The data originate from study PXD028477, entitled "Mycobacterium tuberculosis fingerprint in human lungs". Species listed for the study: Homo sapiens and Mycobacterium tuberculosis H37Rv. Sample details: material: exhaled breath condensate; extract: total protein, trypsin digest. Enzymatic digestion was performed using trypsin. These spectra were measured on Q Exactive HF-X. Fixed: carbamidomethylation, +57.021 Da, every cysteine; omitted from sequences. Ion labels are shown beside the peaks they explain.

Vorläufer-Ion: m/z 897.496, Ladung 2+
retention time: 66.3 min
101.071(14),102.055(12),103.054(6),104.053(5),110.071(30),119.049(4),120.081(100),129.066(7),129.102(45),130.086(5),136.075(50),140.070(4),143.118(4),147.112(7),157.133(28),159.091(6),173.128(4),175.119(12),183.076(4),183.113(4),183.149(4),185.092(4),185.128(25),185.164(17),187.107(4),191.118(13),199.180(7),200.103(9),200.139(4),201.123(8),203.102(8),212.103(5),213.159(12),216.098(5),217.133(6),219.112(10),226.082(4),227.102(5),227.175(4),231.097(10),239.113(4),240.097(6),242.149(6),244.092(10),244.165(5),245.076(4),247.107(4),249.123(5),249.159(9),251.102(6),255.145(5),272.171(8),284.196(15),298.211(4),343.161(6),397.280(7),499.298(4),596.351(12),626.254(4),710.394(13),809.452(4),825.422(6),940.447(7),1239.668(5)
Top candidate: none found